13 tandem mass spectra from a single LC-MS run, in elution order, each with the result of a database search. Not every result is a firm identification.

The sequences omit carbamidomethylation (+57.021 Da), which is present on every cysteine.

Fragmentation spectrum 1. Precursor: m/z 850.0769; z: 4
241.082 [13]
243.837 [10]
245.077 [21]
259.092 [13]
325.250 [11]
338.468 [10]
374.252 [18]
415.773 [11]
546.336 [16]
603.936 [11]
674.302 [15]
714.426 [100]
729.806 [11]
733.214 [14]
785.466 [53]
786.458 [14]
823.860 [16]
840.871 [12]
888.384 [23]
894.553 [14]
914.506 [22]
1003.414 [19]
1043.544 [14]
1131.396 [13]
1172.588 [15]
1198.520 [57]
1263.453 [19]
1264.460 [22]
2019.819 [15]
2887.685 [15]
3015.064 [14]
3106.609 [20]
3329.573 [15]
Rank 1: AKEESEEDDDDEDDEDDDEEEEAPATAAKR
Reliability: good
Lower-ranked matches: nothing close
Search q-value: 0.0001
Fragment ions: 241.082 is internal-EE-H2O, 245.077 is internal-ED, 259.092 is internal-EE, 374.252 is y3, 546.336 is y5, 674.302 is b6, 714.426 is y7, 785.466 is y8, 823.860 is y15++, 888.384 is y16++, 914.506 is y9, 1003.414 is y18++, 1043.544 is y10, 1131.396 is b10-NH3, 1172.588 is y11, 1263.453 is b11, 1264.460 is b11 13C

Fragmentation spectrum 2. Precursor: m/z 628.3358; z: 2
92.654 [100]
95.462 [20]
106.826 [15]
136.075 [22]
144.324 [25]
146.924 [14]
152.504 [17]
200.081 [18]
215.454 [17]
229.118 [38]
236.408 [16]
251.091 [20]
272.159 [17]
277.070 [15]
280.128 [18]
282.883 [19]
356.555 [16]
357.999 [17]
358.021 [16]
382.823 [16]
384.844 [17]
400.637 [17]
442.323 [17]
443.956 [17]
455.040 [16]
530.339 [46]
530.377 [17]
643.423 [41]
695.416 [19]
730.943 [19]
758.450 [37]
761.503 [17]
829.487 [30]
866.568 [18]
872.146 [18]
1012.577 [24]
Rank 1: (-17.03)-QSVEADIGGLRK
Reliability: good
Lower-ranked matches: nothing close
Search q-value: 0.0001
Fragment ions: 280.128 is b3-H2O, 530.339 is y5, 643.423 is y6, 758.450 is y7, 829.487 is y8

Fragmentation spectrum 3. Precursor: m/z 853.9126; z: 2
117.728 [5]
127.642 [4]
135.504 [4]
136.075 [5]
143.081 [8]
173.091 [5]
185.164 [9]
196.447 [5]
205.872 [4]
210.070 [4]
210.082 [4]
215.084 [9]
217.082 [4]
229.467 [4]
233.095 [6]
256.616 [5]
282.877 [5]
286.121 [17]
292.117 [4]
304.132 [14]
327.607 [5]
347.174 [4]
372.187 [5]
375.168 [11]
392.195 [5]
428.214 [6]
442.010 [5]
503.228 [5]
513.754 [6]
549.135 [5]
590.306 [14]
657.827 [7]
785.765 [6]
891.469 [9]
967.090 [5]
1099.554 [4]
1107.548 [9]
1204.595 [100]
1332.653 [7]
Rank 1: MTAAQPSETTVGNMIR
Reliability: good
Lower-ranked matches: nothing close
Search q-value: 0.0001
Fragment ions: 143.081 is internal-AA, 173.091 is internal-TA, 215.084 is b2-H2O, 217.082 is internal-SE, 233.095 is b2, 286.121 is b3-H2O, 304.132 is b3, 347.174 is a4, 372.187 is internal-TAAQ, 375.168 is b4, 503.228 is b5, 590.306 is y5, 657.827 is y12-H2O++, 891.469 is y8, 1107.548 is y10, 1204.595 is y11, 1332.653 is y12

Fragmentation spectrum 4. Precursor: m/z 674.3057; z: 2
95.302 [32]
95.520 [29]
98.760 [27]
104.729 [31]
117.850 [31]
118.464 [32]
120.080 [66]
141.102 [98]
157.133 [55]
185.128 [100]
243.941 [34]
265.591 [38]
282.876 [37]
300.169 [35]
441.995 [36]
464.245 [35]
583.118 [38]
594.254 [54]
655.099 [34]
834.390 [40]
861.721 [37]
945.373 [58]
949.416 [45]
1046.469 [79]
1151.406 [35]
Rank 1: IAAFGYMECSAK
Reliability: good
Lower-ranked matches: nothing close
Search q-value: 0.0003
Fragment ions: 120.080 is Imm-F, 157.133 is a2, 185.128 is b2, 594.254 is y5, 945.373 is y8

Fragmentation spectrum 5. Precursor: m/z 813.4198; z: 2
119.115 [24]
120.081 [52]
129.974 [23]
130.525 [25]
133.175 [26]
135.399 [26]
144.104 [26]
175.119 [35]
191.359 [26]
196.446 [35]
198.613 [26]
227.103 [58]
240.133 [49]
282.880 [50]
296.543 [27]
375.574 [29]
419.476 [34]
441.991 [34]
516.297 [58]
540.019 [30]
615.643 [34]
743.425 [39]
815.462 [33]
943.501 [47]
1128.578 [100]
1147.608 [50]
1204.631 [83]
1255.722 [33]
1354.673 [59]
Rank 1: ASLPEGQEAINPLMR
Reliability: good
Lower-ranked matches: nothing close
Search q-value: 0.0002
Fragment ions: 175.119 is y1, 516.297 is y4, 743.425 is y6, 943.501 is y8, 1128.578 is y10, 1354.673 is y12

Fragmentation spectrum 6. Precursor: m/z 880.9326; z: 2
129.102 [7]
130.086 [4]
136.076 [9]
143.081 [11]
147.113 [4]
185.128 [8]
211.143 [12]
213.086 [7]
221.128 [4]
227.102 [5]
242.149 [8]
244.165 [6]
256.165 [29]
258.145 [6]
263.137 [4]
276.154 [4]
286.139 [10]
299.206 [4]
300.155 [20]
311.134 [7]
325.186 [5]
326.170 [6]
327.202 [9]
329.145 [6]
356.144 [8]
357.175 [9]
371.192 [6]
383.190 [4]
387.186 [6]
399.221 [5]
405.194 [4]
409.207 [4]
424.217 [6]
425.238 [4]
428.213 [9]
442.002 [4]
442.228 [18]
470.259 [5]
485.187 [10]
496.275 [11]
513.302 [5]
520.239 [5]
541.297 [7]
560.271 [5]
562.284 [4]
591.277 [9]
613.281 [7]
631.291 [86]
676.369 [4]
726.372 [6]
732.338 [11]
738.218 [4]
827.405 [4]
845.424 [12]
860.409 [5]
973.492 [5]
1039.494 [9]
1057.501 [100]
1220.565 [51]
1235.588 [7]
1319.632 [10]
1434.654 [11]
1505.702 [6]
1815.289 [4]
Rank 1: AALADVYPDLTPEEEK
Reliability: firm
Lower-ranked matches: nothing close
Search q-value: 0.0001
Fragment ions: 129.102 is y1-H2O, 130.086 is y1-NH3, 136.076 is Imm-Y, 143.081 is b2, 147.113 is y1, 185.128 is internal-AL, 213.086 is internal-PD, 227.102 is internal-PE, 256.165 is b3, 258.145 is y2-H2O, 263.137 is internal-VY, 276.154 is y2, 286.139 is internal-ADV, 299.206 is a4, 300.155 is internal-LAD, 326.170 is internal-PDL, 327.202 is b4, 356.144 is internal-PEE, 371.192 is internal-ALAD, 387.186 is y3-H2O, 399.221 is internal-LADV, 405.194 is y3, 424.217 is b5-H2O, 442.228 is b5, 485.187 is internal-PEEE, 513.302 is a6, 541.297 is b6, 613.281 is y5-H2O, 631.291 is y5, 732.338 is y6, 827.405 is y7-H2O, 845.424 is y7, 1039.494 is y9-H2O, 1057.501 is y9, 1220.565 is y10, 1319.632 is y11, 1434.654 is y12, 1505.702 is y13

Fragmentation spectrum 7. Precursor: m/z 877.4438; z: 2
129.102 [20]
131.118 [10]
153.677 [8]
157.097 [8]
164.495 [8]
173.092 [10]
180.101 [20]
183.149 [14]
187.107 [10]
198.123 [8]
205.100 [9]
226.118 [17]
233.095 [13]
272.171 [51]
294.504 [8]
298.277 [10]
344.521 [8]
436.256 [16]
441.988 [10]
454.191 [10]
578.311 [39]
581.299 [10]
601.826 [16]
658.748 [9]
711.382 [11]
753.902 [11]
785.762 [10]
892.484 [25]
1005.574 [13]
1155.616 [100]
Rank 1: TMETQSALGSALQAAFK
Reliability: good
Lower-ranked matches: nothing close
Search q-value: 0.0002
Fragment ions: 129.102 is y1-H2O, 205.100 is a2, 233.095 is b2, 436.256 is y4, 892.484 is y9, 1005.574 is y10

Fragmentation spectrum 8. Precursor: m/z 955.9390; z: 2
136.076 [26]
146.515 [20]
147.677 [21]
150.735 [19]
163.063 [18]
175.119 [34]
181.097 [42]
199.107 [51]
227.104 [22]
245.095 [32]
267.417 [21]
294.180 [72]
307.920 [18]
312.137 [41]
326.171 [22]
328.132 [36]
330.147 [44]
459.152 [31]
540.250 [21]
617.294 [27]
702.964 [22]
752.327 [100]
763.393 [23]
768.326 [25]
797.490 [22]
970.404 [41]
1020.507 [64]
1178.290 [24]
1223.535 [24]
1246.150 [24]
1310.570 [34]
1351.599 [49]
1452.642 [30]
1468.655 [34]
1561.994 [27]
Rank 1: M(+15.99)PTITGPNISMPDMDFK
Reliability: firm
Lower-ranked matches: nothing close
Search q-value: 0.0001
Fragment ions: 181.097 is b2-CH4SO, 245.095 is b2, 294.180 is y2, 328.132 is b3-H2O, 459.152 is internal-PDMD, 540.250 is y4, 617.294 is b6, 752.327 is y6, 970.404 is y8, 1351.599 is y12, 1452.642 is y13

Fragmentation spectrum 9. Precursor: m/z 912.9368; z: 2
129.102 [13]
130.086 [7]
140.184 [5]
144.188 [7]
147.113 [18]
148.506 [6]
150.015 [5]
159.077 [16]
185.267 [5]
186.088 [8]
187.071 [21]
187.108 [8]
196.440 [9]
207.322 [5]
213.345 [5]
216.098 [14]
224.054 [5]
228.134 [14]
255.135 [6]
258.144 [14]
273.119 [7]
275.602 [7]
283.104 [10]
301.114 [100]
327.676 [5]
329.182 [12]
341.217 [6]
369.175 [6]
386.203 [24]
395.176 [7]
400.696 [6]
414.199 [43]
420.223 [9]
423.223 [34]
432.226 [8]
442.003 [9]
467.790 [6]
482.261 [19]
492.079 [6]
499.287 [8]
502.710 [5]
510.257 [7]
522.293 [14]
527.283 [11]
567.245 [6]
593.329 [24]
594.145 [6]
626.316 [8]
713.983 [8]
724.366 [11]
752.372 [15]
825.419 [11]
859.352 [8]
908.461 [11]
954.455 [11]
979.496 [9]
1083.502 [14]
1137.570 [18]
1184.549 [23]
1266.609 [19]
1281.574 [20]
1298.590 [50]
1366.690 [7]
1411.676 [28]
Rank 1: DANLLNTEETMAVFEK
Reliability: firm
Lower-ranked matches: nothing close
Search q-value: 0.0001
Fragment ions: 129.102 is y1-H2O, 130.086 is y1-NH3, 147.113 is y1, 159.077 is a2, 186.088 is internal-AN, 187.071 is b2, 216.098 is internal-NT, 228.134 is internal-NL, 258.144 is y2-H2O, 273.119 is a3, 283.104 is b3-H2O, 301.114 is b3, 329.182 is internal-LNT, 341.217 is internal-NLL, 386.203 is a4, 414.199 is b4, 423.223 is y3, 499.287 is a5, 510.257 is b5-NH3, 522.293 is y4, 527.283 is b5, 593.329 is y5, 724.366 is y6, 825.419 is y7, 954.455 is y8, 1083.502 is y9, 1184.549 is y10, 1281.574 is y11-NH3, 1298.590 is y11, 1411.676 is y12

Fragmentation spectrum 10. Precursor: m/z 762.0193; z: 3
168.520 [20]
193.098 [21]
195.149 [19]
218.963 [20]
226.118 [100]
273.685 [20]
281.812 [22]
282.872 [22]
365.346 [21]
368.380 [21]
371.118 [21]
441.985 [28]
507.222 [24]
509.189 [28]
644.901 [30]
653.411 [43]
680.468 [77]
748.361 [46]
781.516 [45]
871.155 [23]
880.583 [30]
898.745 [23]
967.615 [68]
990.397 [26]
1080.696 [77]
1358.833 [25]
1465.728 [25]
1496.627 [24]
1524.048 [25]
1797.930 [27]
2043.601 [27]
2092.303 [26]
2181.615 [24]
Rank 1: EEDPENLYLAAQYLQECAK
Reliability: tentative
Lower-ranked matches: nothing close
Fragment ions: 507.222 is y4, 748.361 is y6, 990.397 is b8
Further peaks fit a co-eluting peptide: AFPQLSVTPPLLLK, 2+, precursor 762.46. Ions: 680.468 is y6, 781.516 is y7, 880.583 is y8, 967.615 is y9, 1080.696 is y10

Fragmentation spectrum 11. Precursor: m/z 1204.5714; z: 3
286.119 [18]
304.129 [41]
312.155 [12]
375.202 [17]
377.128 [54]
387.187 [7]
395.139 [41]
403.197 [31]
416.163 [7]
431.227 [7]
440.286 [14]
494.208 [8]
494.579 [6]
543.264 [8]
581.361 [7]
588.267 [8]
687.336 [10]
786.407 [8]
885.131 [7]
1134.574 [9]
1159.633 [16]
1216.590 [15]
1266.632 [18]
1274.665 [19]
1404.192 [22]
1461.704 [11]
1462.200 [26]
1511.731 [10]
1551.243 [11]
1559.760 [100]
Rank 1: FSCVPVDFEVVNVNSALETDDDMNNAITAIRR
Reliability: tentative
Lower-ranked matches: nothing close
Fragment ions: 312.155 is internal-PVD, 377.128 is b3-H2O, 395.139 is b3, 494.208 is b4, 588.267 is internal-PVDFE, 687.336 is internal-PVDFEV, 1159.633 is y10, 1216.590 is y22++, 1274.665 is y11, 1404.192 is y25++, 1461.704 is y26++, 1462.200 is y26++ 13C, 1551.243 is y28-NH3++, 1559.760 is y28++

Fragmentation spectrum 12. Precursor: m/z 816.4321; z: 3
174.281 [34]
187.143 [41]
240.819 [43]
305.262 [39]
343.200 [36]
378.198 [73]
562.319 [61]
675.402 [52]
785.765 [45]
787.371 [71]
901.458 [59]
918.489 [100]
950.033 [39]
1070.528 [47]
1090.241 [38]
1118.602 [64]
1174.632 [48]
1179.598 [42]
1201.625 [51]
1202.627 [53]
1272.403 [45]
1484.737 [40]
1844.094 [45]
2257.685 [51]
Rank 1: LCDRLELTSLQSLNEILASGSK
Reliability: good
Lower-ranked matches: nothing close
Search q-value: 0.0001
Fragment ions: 378.198 is y4, 562.319 is y6, 675.402 is y7, 787.371 is b6, 901.458 is y9-NH3, 918.489 is y9, 1070.528 is b9-H2O, 1118.602 is y11, 1201.625 is b10, 1202.627 is b10 13C

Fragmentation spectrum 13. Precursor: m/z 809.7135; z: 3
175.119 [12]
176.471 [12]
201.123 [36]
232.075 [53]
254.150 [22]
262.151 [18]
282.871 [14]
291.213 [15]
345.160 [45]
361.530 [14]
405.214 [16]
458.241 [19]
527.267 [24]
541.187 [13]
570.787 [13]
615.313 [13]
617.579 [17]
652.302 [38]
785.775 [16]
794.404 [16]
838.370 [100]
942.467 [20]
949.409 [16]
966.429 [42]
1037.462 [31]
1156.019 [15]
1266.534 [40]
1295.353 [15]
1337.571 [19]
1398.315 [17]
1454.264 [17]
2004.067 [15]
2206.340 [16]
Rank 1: ACLISLGFDIANDAQGENEFSR
Reliability: firm
Lower-ranked matches: nothing close
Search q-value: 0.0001
Fragment ions: 175.119 is y1, 201.123 is internal-IS, 232.075 is b2, 262.151 is y2, 345.160 is b3, 405.214 is internal-SLGF, 458.241 is b4, 527.267 is b5-H2O, 652.302 is y5, 838.370 is y7, 949.409 is y8-NH3, 966.429 is y8, 1037.462 is y9, 1266.534 is y11, 1337.571 is y12

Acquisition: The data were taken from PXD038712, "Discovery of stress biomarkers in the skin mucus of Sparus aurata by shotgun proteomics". Sample: Sparus aurata. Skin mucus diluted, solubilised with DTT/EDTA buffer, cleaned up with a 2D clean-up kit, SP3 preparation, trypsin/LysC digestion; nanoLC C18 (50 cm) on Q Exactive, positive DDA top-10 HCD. Sample details: material: skin mucus; treatment: hypoxia. Proteolysis: trypsin. MS/MS acquired on Q Exactive.